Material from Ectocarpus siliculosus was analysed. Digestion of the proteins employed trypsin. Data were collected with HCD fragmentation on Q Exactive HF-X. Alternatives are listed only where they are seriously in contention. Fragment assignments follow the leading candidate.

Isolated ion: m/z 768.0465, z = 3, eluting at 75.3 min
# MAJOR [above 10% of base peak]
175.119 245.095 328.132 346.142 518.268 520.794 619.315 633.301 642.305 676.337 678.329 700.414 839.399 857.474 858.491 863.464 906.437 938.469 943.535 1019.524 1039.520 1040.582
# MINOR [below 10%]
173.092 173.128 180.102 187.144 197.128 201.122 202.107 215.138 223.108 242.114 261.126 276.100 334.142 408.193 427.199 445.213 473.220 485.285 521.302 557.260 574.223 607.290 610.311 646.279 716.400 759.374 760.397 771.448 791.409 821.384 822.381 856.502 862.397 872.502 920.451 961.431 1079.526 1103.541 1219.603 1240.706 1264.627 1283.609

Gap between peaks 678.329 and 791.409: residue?
Taking the difference yields 113.080, in agreement with leucine or isoleucine (L/I), residue mass 113.084.

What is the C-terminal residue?
Arginine, i.e. R.

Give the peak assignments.
y(1) +R at 175.119 | y(5) at 518.268 | y(6) +T at 619.315 | y(7) +G at 676.337 | y(8) +Y at 839.399 | y(9) +V at 938.469 | y(10) +T at 1039.520 | y(12) +PM[Oxidation] at 1283.609 | y(12)++ at 642.305 | b(3) +FLM[Oxidation] at 408.193 | b(5) +QA at 607.290 | b(6) +A at 678.329 | b(7) +L at 791.409 | b(8) +D at 906.437 | b(9) +I at 1019.524 | y(8)-H2O at 821.384 | y(9)-H2O at 920.451 | y(12)-CH4SO at 1219.603 | y(12)-H2O++ at 633.301 | int(TV-CO) at 173.128 | int(TV) at 201.122 | int(PM[Oxidation]) at 245.095 | int(LM[Oxidation]) at 261.126 | int(M[Oxidation]Q) at 276.100 | int(PM[Oxidation]T-H2O) at 328.132 | int(PM[Oxidation]T) at 346.142 | int(PM[Oxidation]TV) at 445.213 | y(8)-H2O 13C at 822.381

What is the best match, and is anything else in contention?
FLM[Oxidation]QAALDIPM[Oxidation]TVYGTGGQTR (almost certain)

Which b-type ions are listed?
b3, b5, b6, b7, b8 and b9.

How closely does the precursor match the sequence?
We calculate m/z 768.0451, so the error is +1.9 ppm.

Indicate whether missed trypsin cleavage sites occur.
There are none.